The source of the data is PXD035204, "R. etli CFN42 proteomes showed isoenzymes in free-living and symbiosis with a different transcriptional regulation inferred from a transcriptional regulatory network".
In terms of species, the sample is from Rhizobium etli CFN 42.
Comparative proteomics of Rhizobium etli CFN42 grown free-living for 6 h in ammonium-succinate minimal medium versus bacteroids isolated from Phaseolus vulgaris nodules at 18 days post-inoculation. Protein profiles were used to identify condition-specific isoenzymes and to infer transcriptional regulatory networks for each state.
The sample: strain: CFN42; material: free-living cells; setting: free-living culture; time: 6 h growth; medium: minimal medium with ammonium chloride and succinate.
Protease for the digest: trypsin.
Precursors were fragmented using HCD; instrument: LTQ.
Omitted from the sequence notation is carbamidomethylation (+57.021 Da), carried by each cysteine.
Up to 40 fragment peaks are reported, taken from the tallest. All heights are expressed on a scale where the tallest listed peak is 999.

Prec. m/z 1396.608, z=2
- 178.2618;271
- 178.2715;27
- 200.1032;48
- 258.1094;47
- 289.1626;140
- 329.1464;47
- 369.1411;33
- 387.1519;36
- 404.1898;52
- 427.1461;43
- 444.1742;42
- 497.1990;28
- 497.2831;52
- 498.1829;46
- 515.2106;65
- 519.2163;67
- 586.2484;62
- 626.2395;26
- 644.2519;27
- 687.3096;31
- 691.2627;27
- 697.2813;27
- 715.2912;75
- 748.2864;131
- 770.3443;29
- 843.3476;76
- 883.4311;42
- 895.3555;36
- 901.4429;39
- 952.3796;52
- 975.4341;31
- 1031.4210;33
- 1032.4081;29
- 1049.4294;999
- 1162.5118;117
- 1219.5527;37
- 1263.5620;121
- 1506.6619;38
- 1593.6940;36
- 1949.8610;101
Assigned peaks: 289.1626: y2 +NR; 404.1898: y3 +D; 519.2163: y4 +D; 691.2627: y6 +GD; 748.2864: y7 +G; 895.3555: y8 +F; 952.3796: y9 +G; 1049.4294: y10 +P; 1162.5118: y11 +L; 1263.5620: y12 +T; 1506.6619: y14 +GW; 1593.6940: y15 +S; 1949.8610: y19; 975.4341: y19++; 200.1032: b2 +AQ; 329.1464: b3 +E; 444.1742: b4 +D; 515.2106: b5 +A; 586.2484: b6 +A; 715.2912: b7 +E; 843.3476: b8 +Q; 1031.4210: y10-H2O; 1032.4081: y10-NH3; 427.1461: b4-NH3; 497.1990: b5-H2O; 498.1829: b5-NH3; 697.2813: b7-H2O; 258.1094: internal QE; 387.1519: internal EDAA
Best match: AQEDAAEQPGTTSGWTLPGFGGDDDNR
Posterior probability: 99%
Mods: none | Cleavages seen: 19 of 26 | Source protein: ATP-binding protein (RHE_CH01181, Q2KB00) | Residues: 445-471 | Species: Rhizobium etli | Neutral mass: 2791.201 Da